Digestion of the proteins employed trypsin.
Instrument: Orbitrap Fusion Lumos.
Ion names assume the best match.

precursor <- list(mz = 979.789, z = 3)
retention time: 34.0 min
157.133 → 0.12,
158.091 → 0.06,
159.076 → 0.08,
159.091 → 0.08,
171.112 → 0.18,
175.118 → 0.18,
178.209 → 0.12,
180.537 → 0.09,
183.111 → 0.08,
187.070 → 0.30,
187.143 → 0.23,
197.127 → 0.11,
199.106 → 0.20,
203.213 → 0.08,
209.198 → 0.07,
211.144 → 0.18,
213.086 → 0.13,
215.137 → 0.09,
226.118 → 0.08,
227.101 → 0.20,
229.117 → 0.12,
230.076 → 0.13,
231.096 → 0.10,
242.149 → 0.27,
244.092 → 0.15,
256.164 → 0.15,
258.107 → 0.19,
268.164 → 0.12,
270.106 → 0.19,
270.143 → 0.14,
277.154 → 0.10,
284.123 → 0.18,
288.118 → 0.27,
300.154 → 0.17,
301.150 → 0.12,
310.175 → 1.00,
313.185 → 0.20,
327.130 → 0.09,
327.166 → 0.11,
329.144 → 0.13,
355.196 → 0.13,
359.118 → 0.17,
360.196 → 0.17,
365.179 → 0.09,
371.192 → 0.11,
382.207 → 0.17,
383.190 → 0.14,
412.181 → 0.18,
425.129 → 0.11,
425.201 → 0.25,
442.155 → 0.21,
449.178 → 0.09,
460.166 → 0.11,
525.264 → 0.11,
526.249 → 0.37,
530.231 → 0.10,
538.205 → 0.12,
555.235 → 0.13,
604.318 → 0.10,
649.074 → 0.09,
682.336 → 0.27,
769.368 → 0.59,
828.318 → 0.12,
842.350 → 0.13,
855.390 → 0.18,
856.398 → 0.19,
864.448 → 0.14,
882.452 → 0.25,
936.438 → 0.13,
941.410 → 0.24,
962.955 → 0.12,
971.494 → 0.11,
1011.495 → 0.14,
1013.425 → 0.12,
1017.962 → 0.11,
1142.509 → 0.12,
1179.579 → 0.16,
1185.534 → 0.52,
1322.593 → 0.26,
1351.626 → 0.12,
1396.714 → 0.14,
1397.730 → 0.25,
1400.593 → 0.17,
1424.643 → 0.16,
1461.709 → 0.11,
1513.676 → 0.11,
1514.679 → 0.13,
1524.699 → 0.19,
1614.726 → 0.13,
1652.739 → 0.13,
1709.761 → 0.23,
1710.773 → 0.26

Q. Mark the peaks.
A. y2 +YK at 310.175, y3 +D at 425.201, y4 +T at 526.249, y6 +GV at 682.336, y7 +S at 769.368, y8 +I at 882.452, y9 +E at 1011.495, y10 +C(pam) at 1185.534, y11 +H at 1322.593, y13 +TT at 1524.699, y15 +GA at 1652.739, y16 +G at 1709.761, y16 2+ at 855.390, b3 +AAI at 256.164, b4 +G at 313.185, y8-H2O at 864.448, y19-H2O 2+ at 1017.962, b6-H2O at 525.264, internal AIG at 242.149, internal GET-H2O at 270.106, internal GET at 288.118, internal IGE at 300.154, internal DNE at 359.118, internal AIGE at 371.192, internal DNET at 460.166, y16 13C at 1710.773

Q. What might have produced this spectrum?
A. AAIGETIDNETLGGATTHC(pam)EISGVTDYK (fairly confident, 90%)

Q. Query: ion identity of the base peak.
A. That's y2 at m/z 310.175, in other words the last 2 residues (YK), charge 1+.

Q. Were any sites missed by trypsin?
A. None present.

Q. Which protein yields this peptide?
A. Propionyl-CoA carboxylase (Fjoh_2546, A5FGV0), residues 213 to 240.

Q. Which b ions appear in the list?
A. b3 and b4.